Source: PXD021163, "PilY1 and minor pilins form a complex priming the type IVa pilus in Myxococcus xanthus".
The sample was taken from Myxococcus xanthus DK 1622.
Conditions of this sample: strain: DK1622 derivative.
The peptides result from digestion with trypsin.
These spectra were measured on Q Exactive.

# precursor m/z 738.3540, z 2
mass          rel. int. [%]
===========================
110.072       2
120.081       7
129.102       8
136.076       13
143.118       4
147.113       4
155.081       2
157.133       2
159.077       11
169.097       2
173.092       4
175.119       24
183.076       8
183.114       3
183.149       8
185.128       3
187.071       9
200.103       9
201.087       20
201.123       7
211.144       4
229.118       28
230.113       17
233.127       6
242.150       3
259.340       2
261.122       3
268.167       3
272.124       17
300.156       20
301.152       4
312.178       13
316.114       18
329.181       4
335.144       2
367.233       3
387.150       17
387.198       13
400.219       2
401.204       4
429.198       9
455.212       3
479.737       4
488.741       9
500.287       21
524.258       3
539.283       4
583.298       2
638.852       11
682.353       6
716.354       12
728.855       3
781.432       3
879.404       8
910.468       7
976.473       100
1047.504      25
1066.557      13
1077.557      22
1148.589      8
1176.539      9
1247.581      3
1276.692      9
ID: LDAEAPYTDLPDR
Assignment confidence: confident, 99%
Modified residues: none | Matched intensity: 69% | Bond coverage: 8 of 12 | From protein: Uncharacterized protein (MXAN_1613, Q1DBV8) | Protein positions: 52-64
Identified fragments: {"136.076": "imm Y", "159.077": "int(DA-CO)", "169.097": "int(AP)", "173.092": "int(AE-CO)", "175.119": "y1", "183.076": "int(AE-H2O)", "183.149": "int(LP-CO)", "187.071": "int(DA)", "201.087": "int(AE)", "201.123": "a2", "211.144": "int(LP)", "229.118": "b2", "233.127": "int(PY-CO)", "261.122": "int(PY)", "272.124": "int(AEA)", "300.156": "b3", "316.114": "int(DAE)", "387.150": "int(DAEA)", "387.198": "y3", "401.204": "a4", "429.198": "b4", "479.737": "y8-H2O++", "488.741": "y8++", "500.287": "y4", "524.258": "y9++", "716.354": "y6", "976.473": "y8", "1047.504": "y9", "1176.539": "y10", "1247.581": "y11"}